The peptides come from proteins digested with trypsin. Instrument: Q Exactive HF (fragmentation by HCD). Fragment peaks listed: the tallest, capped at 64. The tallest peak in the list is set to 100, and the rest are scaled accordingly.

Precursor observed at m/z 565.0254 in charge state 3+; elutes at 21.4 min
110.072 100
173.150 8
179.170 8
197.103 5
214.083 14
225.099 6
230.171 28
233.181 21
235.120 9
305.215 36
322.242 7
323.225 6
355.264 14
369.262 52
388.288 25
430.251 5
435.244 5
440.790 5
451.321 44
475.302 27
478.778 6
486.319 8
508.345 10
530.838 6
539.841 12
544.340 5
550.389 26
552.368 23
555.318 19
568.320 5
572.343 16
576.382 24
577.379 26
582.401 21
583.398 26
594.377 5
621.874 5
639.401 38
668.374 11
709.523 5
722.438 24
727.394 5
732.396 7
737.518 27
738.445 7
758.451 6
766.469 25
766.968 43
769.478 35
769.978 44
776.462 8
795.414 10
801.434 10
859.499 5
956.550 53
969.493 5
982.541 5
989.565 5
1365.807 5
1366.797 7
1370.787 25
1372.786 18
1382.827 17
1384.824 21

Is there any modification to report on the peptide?
Modified: yes (a TMTpro tag on the N-terminus, a TMTpro tag on K1 and a TMTpro tag on K7).

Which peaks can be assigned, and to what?
y1 +K(+304.21) = 451.321, y2 +V = 550.389, y4 +GD = 722.438, y5 +H = 859.499, y5(2+) = 430.251, y6 +P = 956.550, y6(2+) = 478.778, b1 +(+304.21)-K(+304.21) = 737.518, b1(2+) = 369.262, b3(2+) +PH = 486.319, b5(2+) +GD = 572.343, b6(2+) +V = 621.874, a1 = 709.523, imm. H = 110.072, cleaved tag = 305.215

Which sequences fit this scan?
(+304.21)-K(+304.21)PHGDVK(+304.21), probability 0.98

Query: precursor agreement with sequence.
m/z calculated: 565.0241. Resulting error: +2.3 ppm.